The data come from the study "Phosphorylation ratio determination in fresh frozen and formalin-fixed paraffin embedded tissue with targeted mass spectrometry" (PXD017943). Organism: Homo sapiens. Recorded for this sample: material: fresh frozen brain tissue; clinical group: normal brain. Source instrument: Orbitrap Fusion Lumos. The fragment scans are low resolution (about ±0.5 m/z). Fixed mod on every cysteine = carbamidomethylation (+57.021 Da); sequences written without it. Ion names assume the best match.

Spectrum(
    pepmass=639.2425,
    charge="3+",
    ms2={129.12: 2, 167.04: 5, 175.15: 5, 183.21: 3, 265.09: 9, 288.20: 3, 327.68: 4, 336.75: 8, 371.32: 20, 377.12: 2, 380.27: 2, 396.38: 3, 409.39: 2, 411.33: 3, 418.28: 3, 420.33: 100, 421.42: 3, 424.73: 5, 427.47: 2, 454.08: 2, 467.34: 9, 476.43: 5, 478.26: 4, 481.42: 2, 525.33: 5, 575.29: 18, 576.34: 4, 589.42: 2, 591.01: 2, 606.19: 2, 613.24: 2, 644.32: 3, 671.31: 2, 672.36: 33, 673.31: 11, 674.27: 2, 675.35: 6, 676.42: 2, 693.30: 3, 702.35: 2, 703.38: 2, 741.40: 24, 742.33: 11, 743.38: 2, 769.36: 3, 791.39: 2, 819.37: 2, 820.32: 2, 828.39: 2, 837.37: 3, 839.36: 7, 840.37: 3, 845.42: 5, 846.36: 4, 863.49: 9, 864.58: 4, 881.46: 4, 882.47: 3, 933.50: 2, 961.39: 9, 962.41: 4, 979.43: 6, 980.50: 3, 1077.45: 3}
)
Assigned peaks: 175.15 = y1+, 377.12 = y3+, 478.26 = y4+, 575.29 = y5+, 839.36 = y7+, 420.33 = y7++, 525.33 = y9++, 613.24 = b5+, 1077.45 = b9+, 644.32 = y6-H3PO4+, 741.40 = y7-H3PO4+, 371.32 = y7-H3PO4++, 476.43 = y9-H3PO4++, 769.36 = b7-H3PO4+, 979.43 = b9-H3PO4+, 672.36 = a6+, 576.34 = y5+ M+1, 840.37 = y7+ M+1, 980.50 = b9-H3PO4+ M+1
Leading candidate: T(ph)SSKESS(ph)PIPS(ph)PTSDR (20%); TSS(ph)KESS(ph)PIPS(ph)PTSDR (20%); TS(ph)SKESS(ph)PIPS(ph)PTSDR (15%); T(ph)SSKES(ph)SPIPS(ph)PTSDR (5%)
Precursor neutral mass: 1914.706 Da